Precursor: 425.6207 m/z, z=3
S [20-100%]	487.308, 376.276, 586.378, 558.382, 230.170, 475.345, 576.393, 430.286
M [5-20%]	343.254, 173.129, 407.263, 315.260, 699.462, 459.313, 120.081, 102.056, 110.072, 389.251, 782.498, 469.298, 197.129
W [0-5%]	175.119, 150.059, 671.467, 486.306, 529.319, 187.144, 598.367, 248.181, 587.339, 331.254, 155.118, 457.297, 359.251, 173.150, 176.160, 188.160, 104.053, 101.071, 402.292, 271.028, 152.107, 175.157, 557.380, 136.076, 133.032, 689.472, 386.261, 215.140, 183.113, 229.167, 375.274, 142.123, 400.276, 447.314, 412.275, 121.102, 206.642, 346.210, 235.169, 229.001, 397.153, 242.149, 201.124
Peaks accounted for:
ion	m/z
y1	376.276
y2	475.345
y3	576.393
y4	689.472
b1	343.254
b2	430.286
b3	487.308
b4	586.378
b5	699.462
y1-NH3	359.251
y3-H2O	558.382
y4-H2O	671.467
y5-NH3²⁺	386.261
b2-H2O	412.275
b3-H2O	469.298
b6-H2O	782.498
a1	315.260
a2	402.292
a3	459.313
int TV-CO	173.129
int TV-H2O	183.113
int LT-CO	187.144
int LT-H2O	197.129
int TV	201.124
int LT	215.140
intact tag	230.170
Likeliest peptide: [TMT6plex]-LSGVLTVK[TMT6plex]
Confidence: 0.99
Lower-ranked matches: nothing close
Share of listed intensity explained: 84%
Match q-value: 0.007
Organism: Mus musculus
Measured neutral mass: 1273.840 Da
Order not fixed by the main ion series: none

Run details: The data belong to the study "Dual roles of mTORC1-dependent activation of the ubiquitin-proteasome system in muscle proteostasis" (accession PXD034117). Source species: Mus musculus. Sample conditions: material: skeletal muscle. Cleavage enzyme: trypsin. Spectra were acquired on Q Exactive HF.